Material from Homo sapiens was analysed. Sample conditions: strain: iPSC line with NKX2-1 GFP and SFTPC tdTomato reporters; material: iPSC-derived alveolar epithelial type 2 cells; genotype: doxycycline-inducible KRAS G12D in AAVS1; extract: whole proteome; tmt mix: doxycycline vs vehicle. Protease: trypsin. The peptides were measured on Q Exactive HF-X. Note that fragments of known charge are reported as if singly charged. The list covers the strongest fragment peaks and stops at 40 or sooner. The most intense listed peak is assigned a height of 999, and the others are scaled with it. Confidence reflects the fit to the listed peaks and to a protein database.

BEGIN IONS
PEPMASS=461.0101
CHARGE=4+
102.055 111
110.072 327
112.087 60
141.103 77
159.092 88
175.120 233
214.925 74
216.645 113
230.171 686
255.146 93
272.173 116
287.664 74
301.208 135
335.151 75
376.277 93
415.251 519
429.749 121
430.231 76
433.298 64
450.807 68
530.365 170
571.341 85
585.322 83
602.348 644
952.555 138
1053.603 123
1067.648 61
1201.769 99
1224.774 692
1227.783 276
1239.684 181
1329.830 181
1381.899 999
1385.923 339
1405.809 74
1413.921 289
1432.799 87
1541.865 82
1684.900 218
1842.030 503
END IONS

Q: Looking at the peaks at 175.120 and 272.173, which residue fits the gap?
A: They sit 97.053 apart, and that matches proline (P) (residue mass 97.053).

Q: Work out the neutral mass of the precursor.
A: In daltons, 1840.011, from (m/z − 1.00728) × 4.

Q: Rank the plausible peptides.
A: [TMT6plex]-RTDWTGK[TMT6plex]EHPR
Confidence: secure

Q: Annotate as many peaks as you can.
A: 175.120 is y1+, 272.173 is y2+, 952.555 is y6+, 1053.603 is y7+, 1239.684 is y8+, 602.348 is b3+, 1432.799 is b8+, 255.146 is y2-NH3+, 585.322 is b3-NH3+, 102.055 is imm E, 110.072 is imm H, 112.087 is imm R-NH3, 159.092 is imm W, 230.171 is whole tag

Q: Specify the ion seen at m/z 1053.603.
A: m/z 1053.603 = y7+; the last 7 residues (TGKEHPR), charge 1+.